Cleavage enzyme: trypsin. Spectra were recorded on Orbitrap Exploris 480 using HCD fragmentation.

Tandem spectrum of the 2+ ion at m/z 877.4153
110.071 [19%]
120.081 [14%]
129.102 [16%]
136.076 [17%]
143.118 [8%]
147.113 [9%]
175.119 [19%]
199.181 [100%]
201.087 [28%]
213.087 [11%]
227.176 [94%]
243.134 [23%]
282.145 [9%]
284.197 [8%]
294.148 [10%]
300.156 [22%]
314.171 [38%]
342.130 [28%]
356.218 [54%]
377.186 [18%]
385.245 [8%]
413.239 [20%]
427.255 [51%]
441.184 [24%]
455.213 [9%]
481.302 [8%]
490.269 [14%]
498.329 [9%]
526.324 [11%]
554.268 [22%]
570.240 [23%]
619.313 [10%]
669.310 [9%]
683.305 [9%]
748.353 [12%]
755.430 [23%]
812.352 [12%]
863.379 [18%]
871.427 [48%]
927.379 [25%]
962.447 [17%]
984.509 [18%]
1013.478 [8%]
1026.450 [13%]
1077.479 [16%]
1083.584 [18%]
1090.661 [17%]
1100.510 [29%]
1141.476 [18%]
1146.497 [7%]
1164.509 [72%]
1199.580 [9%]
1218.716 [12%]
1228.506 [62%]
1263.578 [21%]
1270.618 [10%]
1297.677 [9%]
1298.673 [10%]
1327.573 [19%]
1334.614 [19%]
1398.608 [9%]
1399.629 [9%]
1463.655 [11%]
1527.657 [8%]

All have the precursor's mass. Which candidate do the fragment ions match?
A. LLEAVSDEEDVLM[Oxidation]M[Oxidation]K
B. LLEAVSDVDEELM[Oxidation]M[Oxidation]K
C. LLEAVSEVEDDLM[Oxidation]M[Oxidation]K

Choice B (LLEAVSDVDEELM[Oxidation]M[Oxidation]K). Counting the matched b and y ions gives 14 for A, 17 for B and 13 for C.

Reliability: very high
Matched peaks: a2 199.181; b2 227.176; y10-CH4SO 1164.509; y10 1228.506; b3 356.218; b4 427.255; LEA internal 314.171; EA internal 201.087; y7 927.379; y3 441.184; LE internal 243.134; EAV internal 300.156; y4 554.268; y11-CH4SO 1263.578; LEAV internal 413.239; y12-CH4SO 1334.614; y11 1327.573; y7-CH4SO 863.379; y9 1141.476; y3-CH4SO 377.186; y8-CH4SO 962.447; y9-CH4SO 1077.479; y1-H2O 129.102; y4-CH4SO 490.269; y8 1026.450; y6-CH4SO 748.353; y6 812.352; y13-CH4SO 1463.655; b5 526.324; y2 294.148; y5-CH4SO 619.313; y5 683.305; y12 1398.608; y1 147.113; a5 498.329; EAV-H2O internal 282.145; y13 1527.657